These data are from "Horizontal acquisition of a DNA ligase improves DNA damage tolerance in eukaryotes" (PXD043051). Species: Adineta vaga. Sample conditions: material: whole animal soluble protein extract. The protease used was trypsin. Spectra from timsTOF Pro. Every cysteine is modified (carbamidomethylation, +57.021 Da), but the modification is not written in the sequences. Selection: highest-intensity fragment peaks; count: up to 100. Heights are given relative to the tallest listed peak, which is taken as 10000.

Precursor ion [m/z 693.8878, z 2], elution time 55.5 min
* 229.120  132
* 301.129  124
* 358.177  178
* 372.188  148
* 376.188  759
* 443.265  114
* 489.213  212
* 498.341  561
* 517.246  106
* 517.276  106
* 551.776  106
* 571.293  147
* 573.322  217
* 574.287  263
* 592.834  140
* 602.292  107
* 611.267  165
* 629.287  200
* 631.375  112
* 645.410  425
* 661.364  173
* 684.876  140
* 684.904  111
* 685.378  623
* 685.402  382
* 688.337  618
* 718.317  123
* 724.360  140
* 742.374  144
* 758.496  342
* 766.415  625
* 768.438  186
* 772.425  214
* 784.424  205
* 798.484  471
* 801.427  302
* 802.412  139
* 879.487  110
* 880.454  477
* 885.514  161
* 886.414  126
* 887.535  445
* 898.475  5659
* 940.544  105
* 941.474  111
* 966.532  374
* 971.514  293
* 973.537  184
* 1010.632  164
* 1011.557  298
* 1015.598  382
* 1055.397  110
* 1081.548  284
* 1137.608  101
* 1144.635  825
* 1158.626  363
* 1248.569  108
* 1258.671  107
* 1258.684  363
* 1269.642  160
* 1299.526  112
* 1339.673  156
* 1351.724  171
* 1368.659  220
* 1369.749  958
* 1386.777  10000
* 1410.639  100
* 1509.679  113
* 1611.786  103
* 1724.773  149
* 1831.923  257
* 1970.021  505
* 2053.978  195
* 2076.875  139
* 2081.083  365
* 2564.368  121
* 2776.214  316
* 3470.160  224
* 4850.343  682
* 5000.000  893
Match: KNEQELFPLLR - probable
Mods: none | Calculated monoisotopic mass: 1385.7667 Da | Error: -4.1 ppm | Explained intensity: 40% | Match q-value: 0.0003 | Residues whose order the peaks leave open: P8-R11
Assigned peaks: b(3) 372.19 | y(4) 498.34 | b(5) 629.29 | y(5) 645.41 | precursor-NH3++ 685.38 | b(6)-H2O 724.36 | b(6) 742.37 | y(6) 758.50 | y(7) 887.54 | y(8) 1015.60 | y(9) 1144.64 | y(10) 1258.68 | precursor 1386.78